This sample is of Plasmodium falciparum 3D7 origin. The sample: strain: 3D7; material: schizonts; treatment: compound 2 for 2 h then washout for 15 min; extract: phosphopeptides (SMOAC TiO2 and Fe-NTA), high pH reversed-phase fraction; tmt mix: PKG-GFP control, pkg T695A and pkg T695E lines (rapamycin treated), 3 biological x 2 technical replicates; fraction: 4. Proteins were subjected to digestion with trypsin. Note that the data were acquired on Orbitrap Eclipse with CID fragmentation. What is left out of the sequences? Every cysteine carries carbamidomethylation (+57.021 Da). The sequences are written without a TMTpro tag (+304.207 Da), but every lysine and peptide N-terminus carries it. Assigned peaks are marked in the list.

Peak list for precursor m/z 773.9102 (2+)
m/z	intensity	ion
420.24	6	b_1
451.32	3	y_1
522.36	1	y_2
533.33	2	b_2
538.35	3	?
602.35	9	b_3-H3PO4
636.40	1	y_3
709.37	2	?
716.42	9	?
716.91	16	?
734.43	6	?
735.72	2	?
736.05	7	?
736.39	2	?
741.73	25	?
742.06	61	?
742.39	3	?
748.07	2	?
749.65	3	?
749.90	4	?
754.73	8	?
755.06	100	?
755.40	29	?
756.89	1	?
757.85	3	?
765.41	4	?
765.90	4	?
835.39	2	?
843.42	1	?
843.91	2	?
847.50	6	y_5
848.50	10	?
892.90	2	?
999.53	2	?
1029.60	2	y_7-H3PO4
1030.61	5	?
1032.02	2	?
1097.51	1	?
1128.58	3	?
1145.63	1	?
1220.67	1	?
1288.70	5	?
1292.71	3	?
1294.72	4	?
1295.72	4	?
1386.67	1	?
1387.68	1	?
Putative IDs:
  DIS[+79.9663]PNNAK [probable]
Mods: phosphorylation on S3
Elemental formula: C51[13C]14H110N13[15N]4O23P
Calculated mass: 1545.8049 Da
Bonds covered: 6 of 7
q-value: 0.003
From protein: Zinc finger protein, putative (PF3D7_1433400, Q8ILC9)
Stretches of unproven order: P4-N5